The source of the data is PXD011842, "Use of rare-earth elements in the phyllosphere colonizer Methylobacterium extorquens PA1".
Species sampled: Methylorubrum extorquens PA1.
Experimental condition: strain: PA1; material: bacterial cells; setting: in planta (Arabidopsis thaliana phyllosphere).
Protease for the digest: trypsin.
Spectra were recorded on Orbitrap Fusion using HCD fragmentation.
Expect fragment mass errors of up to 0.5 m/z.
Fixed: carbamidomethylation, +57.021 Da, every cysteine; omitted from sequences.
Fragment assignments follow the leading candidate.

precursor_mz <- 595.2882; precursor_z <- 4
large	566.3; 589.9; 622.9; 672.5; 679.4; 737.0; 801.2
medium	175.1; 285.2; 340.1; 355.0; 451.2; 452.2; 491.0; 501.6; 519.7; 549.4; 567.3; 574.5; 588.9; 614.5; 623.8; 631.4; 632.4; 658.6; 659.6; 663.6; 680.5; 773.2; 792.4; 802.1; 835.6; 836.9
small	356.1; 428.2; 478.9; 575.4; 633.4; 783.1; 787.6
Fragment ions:
175.1 y1
285.2 b2
451.2 y3
566.3 y4
622.9 b10++
672.5 b11++
679.4 y5
680.5 y5 iso1
737.0 b12++
801.2 b14++
Putative IDs:
  FHDTDRLTEEVEAGVLDFER, probability 0.99
Calculated mass: 2377.1186 Da | Residues whose order the peaks leave open: F1-H2, D3-E10, A13-G14, F18-E19